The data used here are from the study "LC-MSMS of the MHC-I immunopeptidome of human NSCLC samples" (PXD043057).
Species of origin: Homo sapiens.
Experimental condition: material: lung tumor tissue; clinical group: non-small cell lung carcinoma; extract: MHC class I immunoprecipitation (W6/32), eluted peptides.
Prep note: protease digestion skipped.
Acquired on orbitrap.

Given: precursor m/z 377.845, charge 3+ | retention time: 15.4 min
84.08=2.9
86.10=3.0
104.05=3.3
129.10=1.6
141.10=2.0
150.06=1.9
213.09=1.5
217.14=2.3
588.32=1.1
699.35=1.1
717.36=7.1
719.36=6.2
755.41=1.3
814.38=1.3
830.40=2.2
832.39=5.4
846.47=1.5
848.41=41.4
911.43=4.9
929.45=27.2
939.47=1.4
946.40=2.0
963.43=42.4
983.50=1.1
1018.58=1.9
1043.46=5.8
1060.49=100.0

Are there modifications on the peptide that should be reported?
None to report.

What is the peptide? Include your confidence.
APDERRQEM (prob. 0.99)

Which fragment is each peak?
104.05 immonium M, 141.10 a2, 150.06 y1, 213.09 int(PD), 719.36 y5, 830.40 y6-H2O, 848.41 y6, 946.40 y7-NH3, 963.43 y7, 1043.46 y8-NH3, 1060.49 y8

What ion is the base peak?
You are looking at y8 at m/z 1060.49, which corresponds to the last 8 residues (PDERRQEM), charge 1+.

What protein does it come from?
Engulfment and cell motility protein 1 (ELMO1, Q92556), residues 254 to 262.